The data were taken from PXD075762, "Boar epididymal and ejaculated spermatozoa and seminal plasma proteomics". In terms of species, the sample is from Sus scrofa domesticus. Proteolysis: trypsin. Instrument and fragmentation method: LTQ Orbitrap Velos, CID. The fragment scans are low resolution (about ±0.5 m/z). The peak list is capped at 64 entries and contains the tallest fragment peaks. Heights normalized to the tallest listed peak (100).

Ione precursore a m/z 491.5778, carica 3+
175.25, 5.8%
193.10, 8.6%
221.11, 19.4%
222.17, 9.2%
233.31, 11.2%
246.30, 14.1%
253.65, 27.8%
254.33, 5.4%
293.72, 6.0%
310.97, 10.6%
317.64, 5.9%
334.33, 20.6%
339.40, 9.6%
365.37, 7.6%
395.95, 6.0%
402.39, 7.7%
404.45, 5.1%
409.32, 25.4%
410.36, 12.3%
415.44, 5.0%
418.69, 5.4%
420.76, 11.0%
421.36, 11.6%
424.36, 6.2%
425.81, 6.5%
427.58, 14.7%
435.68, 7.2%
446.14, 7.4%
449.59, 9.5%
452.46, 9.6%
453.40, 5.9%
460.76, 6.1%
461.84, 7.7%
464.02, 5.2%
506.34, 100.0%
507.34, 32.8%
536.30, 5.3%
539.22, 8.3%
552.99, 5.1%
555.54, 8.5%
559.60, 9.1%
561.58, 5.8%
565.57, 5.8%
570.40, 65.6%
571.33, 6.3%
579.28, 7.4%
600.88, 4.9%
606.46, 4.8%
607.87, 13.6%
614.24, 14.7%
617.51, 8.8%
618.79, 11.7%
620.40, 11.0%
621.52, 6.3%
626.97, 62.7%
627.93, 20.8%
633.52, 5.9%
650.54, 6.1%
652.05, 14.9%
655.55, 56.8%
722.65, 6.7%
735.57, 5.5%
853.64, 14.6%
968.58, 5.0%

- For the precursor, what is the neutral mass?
  Result 1471.712 Da; calc: (m/z − 1.00728) × 3.

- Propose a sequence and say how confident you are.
  YGLFKEDNPYAR (high)

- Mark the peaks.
  175.25 -> y1, 193.10 -> a2, 221.11 -> b2, 246.30 -> y2, 253.65 -> y4^2+, 310.97 -> y5^2+, 334.33 -> b3, 409.32 -> y3, 427.58 -> b7^2+, 506.34 -> y4, 507.34 -> y4 isotope, 570.40 -> y9^2+, 614.24 -> b10^2+, 620.40 -> y5, 626.97 -> y10^2+, 655.55 -> y11^2+, 735.57 -> y6, 853.64 -> b7